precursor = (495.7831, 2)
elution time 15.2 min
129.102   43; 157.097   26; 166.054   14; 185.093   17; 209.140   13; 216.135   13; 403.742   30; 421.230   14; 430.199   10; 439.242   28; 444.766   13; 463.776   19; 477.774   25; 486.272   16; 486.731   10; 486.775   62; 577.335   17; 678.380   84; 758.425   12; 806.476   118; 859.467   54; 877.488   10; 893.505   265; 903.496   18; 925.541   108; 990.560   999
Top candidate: PSKTRTSTL
Match probability: 99%
Alternative assignments: n/a
Formula: C41H75N13O15 | Calculated monoisotopic mass: 989.5506 Da | Precursor mass error: +1.1 ppm | Share of listed intensity explained: 83% | Cleavages seen: 7 of 8 | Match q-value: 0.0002 | Protein match: Mucin-5B (MUC5B, Q9HC84) | Stretches of unproven order: T6-S7
Fragment ions: 421.230 (y4), 577.335 (y5), 678.380 (y6), 806.476 (y7), 403.742 (y7²⁺), 893.505 (y8), 185.093 (b2), 758.425 (b7), 859.467 (b8), 157.097 (a2), 486.775 (parent-H2O²⁺), 990.560 (parent)

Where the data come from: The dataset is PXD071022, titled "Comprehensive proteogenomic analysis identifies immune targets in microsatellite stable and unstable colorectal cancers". Sample source (organism): Homo sapiens. Conditions of this sample: material: primary tumor tissue (colon); clinical group: colorectal adenocarcinoma; extract: HLA class I peptides (W6/32 immunoprecipitation). Digestion enzyme: none used. The mass spectrometer used for acquisition was Orbitrap Ascend.